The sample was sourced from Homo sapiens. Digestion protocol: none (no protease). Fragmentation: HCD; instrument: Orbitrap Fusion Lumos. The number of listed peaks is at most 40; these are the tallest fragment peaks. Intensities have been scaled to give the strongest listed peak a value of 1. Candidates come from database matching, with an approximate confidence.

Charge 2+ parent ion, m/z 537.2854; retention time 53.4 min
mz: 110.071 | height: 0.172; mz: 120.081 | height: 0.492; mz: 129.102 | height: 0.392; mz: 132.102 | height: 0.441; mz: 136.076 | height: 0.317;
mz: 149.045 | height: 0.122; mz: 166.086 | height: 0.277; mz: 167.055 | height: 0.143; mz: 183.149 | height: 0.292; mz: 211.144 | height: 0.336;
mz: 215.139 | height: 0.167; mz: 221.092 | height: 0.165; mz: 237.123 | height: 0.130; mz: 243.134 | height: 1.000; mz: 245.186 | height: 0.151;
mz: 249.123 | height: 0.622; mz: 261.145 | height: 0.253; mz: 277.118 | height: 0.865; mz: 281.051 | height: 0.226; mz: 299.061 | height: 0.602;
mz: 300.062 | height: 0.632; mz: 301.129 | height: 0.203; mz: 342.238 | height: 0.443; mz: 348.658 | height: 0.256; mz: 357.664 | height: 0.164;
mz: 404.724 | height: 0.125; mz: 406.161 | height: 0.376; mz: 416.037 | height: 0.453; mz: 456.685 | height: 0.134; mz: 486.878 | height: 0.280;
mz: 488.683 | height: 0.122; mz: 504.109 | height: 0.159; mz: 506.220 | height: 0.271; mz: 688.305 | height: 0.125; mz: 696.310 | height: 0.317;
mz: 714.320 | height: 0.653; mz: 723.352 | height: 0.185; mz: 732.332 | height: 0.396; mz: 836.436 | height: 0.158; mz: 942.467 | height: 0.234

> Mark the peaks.
110.071 imm(H)
132.102 y1
136.076 imm(Y)
245.186 y2
301.129 b2
342.238 y3
357.664 b6-H2O^2
714.320 b6-H2O
732.332 b6
942.467 b8

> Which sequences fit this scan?
YHTQTTPLI, 99%

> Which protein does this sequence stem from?
Adenylate kinase 2, mitochondrial (AK2, P54819), residues 190 to 198.